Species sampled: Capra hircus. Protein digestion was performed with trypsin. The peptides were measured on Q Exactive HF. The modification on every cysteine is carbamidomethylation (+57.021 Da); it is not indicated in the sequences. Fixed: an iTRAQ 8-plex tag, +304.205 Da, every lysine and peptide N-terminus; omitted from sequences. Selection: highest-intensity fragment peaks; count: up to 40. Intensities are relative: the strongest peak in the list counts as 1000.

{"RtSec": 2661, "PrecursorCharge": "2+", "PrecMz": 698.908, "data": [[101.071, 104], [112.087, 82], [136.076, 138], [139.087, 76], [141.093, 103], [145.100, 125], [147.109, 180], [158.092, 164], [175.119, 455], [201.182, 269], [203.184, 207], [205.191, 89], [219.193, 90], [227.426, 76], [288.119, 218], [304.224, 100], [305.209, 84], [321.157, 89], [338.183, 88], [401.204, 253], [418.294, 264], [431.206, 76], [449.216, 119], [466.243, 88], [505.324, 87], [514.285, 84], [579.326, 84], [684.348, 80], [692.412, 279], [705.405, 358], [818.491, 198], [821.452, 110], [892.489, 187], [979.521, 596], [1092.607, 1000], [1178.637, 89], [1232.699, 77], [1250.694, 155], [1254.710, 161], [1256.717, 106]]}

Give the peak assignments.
{"Imm-Q": 101.071, "Imm-R-NH3": 112.087, "Imm-Y": 136.076, "y_1-NH3": 158.092, "y_1": 175.119, "internal-SAE": 288.119, "y_2-NH3": 321.157, "y_2": 338.183, "internal-SAEL": 401.204, "b_1": 418.294, "y_3-NH3": 449.216, "y_3": 466.243, "b_2": 505.324, "y_4": 579.326, "y_5": 692.412, "b_4": 705.405, "b_5": 818.491, "y_6": 821.452, "y_7": 892.489, "y_8": 979.521}

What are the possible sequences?
1. LSAELIQYR: 99%

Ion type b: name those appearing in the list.
b1, b2, b4 and b5.

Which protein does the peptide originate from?
Golgin B1 (GOLGB1, A0A452GBN0), residues 2524 to 2532 (not unique: other genes encoding it, 2).

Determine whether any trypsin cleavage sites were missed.
None were missed.